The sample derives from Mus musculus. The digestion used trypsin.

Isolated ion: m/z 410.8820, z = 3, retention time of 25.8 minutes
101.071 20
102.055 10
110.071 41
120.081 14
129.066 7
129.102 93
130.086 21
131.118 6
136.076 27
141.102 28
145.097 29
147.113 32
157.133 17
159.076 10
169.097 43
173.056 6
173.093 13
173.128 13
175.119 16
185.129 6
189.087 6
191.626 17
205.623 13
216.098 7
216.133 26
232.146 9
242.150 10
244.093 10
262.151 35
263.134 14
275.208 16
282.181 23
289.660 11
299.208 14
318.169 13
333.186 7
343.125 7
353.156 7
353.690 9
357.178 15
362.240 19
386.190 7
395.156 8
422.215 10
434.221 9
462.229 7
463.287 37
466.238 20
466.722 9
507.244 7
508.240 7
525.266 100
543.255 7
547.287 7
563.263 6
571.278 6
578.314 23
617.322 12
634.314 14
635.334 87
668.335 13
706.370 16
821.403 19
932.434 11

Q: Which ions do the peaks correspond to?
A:
- y1 +K, 147.113
- y2 +K, 275.208
- y3 +S, 362.240
- y4 +T, 463.287
- y4²⁺, 232.146
- y5 +D, 578.314
- y5²⁺, 289.660
- y6 +G, 635.334
- y6²⁺, 318.169
- y7 +A, 706.370
- y7²⁺, 353.690
- y8 +D, 821.403
- b2 +PA, 169.097
- b3 +L, 282.181
- b5 +QD, 525.266
- y1-H2O, 129.102
- y1-NH3, 130.086
- y6-H2O, 617.322
- y9-NH3, 932.434
- y9-NH3²⁺, 466.722
- b5-NH3, 508.240
- a2, 141.102
- internal AG, 129.066
- internal AL-CO, 157.133
- internal GD, 173.056
- internal AL, 185.129
- internal TS, 189.087
- internal QD-CO, 216.098
- internal SK, 216.133
- internal LQ, 242.150
- internal QD, 244.093
- internal LQD, 357.178
- imm. Q, 101.071

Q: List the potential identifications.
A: PALQDAGDTSKK (confidence 0.99)

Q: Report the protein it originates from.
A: Glycophorin-C (Gypc, Q78HU7), residues 80 to 91.